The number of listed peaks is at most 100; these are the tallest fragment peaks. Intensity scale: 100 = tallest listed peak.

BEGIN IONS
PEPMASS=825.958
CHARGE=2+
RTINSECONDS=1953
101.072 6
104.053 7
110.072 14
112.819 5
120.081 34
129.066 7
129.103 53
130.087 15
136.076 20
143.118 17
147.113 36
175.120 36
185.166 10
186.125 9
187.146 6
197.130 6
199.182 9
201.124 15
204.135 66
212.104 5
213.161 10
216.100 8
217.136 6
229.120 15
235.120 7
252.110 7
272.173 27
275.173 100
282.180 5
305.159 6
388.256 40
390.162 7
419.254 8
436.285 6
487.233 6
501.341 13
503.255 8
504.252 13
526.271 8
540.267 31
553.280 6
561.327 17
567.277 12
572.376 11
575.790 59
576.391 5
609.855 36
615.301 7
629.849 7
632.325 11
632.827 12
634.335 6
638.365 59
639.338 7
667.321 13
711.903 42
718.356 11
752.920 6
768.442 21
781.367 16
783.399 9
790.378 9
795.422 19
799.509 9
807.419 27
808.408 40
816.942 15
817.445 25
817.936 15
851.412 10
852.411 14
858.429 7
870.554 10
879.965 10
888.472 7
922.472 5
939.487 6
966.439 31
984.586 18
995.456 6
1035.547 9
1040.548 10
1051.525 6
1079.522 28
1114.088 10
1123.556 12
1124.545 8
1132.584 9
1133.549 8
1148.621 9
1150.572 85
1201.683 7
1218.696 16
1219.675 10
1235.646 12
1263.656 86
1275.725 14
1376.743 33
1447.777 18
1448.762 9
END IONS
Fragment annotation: 147.11 y1 | 204.14 y2 | 275.17 y3 | 388.26 y4 | 501.34 y5 | 572.38 y6 | 799.51 y8 | 870.55 y9 | 984.59 y10 | 561.33 y11²⁺ | 1218.70 y12 | 609.86 y12²⁺ | 1275.73 y13 | 638.37 y13²⁺ | 711.90 y14²⁺ | 768.44 y15²⁺ | 229.12 b2 | 667.32 b6 | 781.37 b7 | 852.41 b8 | 966.44 b9 | 1079.52 b10 | 540.27 b10²⁺ | 1150.57 b11 | 575.79 b11²⁺ | 1263.66 b12 | 632.33 b12²⁺ | 1376.74 b13 | 1447.78 b14 | 129.10 y1-H2O | 130.09 y1-NH3 | 186.13 y2-H2O | 1201.68 y12-NH3 | 629.85 y13-NH3²⁺ | 1133.55 b11-NH3 | 567.28 b11-NH3²⁺ | 201.12 a2 | 816.94 precursor-H2O²⁺ | 817.45 precursor-NH3²⁺ | 101.07 internal-AG-CO | 129.07 internal-AG | 235.12 internal-PH | 252.11 internal-HN | 110.07 imm(H) | 120.08 imm(F) | 632.83 b12²⁺ 13C
Putative IDs: {"DLFGPHNANIALIAGK": "near certain"}
Monoisotopic mass: 1649.8889 Da
Intensity explained: 68%
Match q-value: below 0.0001
Source protein: PhoH-like protein (C3Y92_13200, A0A4P6HPU5)
Measured neutral mass: 1649.901 Da

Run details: Label-free proteomics of sulfate-reducing bacteria grown on different alcohols as electron donors, with lactate as a non-alcohol control, to identify the alcohol dehydrogenases and aldehyde oxidoreductases used. Desulfofundulus kuznetsovii TPOSR was grown on methanol, ethanol, propanediols, butanol, pentanol and heptanol, with and without cobalt and vitamin B12. Desulfofundulus australicum and Solidesulfovibrio carbinolicus were grown on methanol, ethanol and lactate, in biological triplicates. Cleaved with trypsin. The mass spectrometer used was Orbitrap Exploris 480, with HCD as the fragmentation method.